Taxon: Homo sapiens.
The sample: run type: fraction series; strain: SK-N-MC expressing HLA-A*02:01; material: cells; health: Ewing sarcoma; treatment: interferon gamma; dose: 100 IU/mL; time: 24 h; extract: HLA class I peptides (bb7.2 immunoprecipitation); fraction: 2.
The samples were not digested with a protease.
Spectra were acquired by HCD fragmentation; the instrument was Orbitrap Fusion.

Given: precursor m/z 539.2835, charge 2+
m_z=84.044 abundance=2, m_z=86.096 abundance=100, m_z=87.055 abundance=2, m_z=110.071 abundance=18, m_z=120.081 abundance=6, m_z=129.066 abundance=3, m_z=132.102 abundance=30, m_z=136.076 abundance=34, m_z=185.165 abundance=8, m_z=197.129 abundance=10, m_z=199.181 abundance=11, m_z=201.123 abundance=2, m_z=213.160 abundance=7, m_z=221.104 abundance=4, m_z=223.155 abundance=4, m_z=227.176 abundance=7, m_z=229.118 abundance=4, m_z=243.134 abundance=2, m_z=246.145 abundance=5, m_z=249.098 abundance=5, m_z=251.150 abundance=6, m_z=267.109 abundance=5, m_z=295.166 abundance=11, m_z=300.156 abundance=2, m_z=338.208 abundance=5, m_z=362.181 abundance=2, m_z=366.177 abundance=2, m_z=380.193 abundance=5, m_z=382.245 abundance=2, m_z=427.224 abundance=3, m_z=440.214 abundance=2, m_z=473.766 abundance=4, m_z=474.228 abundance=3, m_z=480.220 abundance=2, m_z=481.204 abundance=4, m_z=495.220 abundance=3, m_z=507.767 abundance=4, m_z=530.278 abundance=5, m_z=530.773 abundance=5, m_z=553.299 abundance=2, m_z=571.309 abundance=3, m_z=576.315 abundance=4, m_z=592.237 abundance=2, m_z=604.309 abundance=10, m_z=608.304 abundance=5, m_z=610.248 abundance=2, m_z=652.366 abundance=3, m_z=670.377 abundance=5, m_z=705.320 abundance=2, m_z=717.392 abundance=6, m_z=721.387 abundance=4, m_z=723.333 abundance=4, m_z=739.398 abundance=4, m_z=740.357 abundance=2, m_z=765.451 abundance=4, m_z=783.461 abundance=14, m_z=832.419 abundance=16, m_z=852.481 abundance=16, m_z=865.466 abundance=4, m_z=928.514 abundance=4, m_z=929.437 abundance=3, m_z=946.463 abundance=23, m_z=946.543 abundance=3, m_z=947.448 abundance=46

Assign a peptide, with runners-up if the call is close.
(pyro)-QILEHLDNL
Certainty: high

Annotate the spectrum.
132.102: y1
246.145: y2
740.357: y6
427.224: y7(2+)
338.208: b3
604.309: b5
717.392: b6
832.419: b7
946.463: b8
229.118: y2-NH3
723.333: y6-NH3
929.437: b8-NH3
84.044: a1
197.129: a2
576.315: a5
530.278: p-H2O(2+)
530.773: p-NH3(2+)
199.181: internal-IL-CO
223.155: internal-HL-CO
227.176: internal-IL
243.134: internal-LE
249.098: internal-EH-H2O
251.150: internal-HL
267.109: internal-EH
362.181: internal-LEH-H2O
366.177: internal-HLD
380.193: internal-LEH
480.220: internal-HLDN
495.220: internal-EHLD
86.096: imm. L/I
87.055: imm. N
110.071: imm. H